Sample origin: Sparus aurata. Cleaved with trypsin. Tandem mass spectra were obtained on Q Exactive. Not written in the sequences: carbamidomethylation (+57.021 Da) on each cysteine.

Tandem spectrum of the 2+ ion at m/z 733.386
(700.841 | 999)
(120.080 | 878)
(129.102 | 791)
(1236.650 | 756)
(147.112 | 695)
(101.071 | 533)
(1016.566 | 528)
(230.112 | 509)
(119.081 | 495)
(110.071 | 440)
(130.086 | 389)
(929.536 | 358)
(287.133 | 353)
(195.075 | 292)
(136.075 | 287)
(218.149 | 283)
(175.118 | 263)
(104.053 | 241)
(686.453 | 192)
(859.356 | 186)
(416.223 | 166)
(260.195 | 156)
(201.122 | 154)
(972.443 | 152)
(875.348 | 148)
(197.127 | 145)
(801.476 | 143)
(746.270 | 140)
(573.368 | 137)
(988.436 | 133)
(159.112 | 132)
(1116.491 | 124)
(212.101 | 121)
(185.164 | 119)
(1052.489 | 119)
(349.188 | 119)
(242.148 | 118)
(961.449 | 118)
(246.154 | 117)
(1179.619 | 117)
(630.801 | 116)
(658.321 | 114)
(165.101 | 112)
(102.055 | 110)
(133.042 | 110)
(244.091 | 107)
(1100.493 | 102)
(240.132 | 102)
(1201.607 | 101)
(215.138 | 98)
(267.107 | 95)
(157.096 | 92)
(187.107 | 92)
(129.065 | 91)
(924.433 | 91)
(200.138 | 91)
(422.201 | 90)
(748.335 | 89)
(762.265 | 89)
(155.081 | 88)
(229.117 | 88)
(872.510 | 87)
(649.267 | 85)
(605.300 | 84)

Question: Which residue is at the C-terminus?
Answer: R = arginine.

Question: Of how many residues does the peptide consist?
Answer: 14 residues.

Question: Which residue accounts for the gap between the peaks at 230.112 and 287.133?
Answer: Gap: 57.021 | Match: glycine (G) | Residue mass: 57.021

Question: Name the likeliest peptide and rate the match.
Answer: TQGYSGADISVIVR, near certain, 99%

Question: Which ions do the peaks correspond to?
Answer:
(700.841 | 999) unassigned
(120.080 | 878) unassigned
(129.102 | 791) unassigned
(1236.650 | 756) y12
(147.112 | 695) unassigned
(101.071 | 533) immonium Q
(1016.566 | 528) y10
(230.112 | 509) b2
(119.081 | 495) unassigned
(110.071 | 440) unassigned
(130.086 | 389) unassigned
(929.536 | 358) y9
(287.133 | 353) b3
(195.075 | 292) unassigned
(136.075 | 287) immonium Y
(218.149 | 283) unassigned
(175.118 | 263) y1
(104.053 | 241) unassigned
(686.453 | 192) y6
(859.356 | 186) unassigned
(416.223 | 166) unassigned
(260.195 | 156) unassigned
(201.122 | 154) unassigned
(972.443 | 152) unassigned
(875.348 | 148) unassigned
(197.127 | 145) unassigned
(801.476 | 143) y7
(746.270 | 140) unassigned
(573.368 | 137) y5
(988.436 | 133) unassigned
(159.112 | 132) unassigned
(1116.491 | 124) unassigned
(212.101 | 121) b2-H2O
(185.164 | 119) unassigned
(1052.489 | 119) unassigned
(349.188 | 119) unassigned
(242.148 | 118) unassigned
(961.449 | 118) unassigned
(246.154 | 117) unassigned
(1179.619 | 117) y11
(630.801 | 116) unassigned
(658.321 | 114) unassigned
(165.101 | 112) unassigned
(102.055 | 110) unassigned
(133.042 | 110) unassigned
(244.091 | 107) int(GAD)
(1100.493 | 102) unassigned
(240.132 | 102) unassigned
(1201.607 | 101) unassigned
(215.138 | 98) unassigned
(267.107 | 95) unassigned
(157.096 | 92) unassigned
(187.107 | 92) unassigned
(129.065 | 91) unassigned
(924.433 | 91) unassigned
(200.138 | 91) unassigned
(422.201 | 90) unassigned
(748.335 | 89) unassigned
(762.265 | 89) unassigned
(155.081 | 88) unassigned
(229.117 | 88) unassigned
(872.510 | 87) y8
(649.267 | 85) unassigned
(605.300 | 84) unassigned

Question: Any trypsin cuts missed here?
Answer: Missed sites: 0.

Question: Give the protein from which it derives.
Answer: vesicle-fusing ATPase (LOC115590864, A0A671UP72), residues 392 to 405.

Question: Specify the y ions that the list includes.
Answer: y1, y5, y6, y7, y8, y9, y10, y11 and y12.

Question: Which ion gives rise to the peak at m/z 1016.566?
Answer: m/z 1016.566, ion y10, the last 10 residues (SGADISVIVR), charge 1+.